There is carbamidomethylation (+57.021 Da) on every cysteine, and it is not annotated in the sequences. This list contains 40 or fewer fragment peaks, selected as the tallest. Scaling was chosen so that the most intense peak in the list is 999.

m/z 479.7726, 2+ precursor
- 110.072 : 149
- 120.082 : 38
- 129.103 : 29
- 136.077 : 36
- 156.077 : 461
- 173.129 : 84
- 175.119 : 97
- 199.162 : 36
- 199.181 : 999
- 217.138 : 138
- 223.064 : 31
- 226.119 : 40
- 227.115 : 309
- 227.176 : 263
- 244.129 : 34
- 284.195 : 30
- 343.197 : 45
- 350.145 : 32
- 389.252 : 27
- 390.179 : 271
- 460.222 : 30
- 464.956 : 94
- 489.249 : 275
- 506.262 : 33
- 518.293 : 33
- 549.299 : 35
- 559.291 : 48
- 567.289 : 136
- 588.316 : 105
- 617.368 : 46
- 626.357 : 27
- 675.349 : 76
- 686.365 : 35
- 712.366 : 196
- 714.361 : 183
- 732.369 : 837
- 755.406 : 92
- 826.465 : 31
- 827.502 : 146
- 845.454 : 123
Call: LLGSVVYAH
Estimated confidence: very strong
Mods: none; Calculated mass: 957.5284 Da; Cleavages seen: 8 of 8; Precursor neutral mass: 957.531 Da; Order taken from the database: none
Fragment matches:
* 110.072 = immonium H
* 136.077 = immonium Y
* 156.077 = y1
* 199.181 = a2
* 226.119 = int(GSV-18)
* 227.115 = y2
* 227.176 = b2
* 244.129 = int(GSV)
* 284.195 = b3
* 343.197 = int(GSVV)
* 390.179 = y3
* 489.249 = y4
* 588.316 = y5
* 675.349 = y6
* 714.361 = y7-18
* 732.369 = y7
* 845.454 = y8

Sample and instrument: Sample species: Homo sapiens. Fragmentation used: HCD.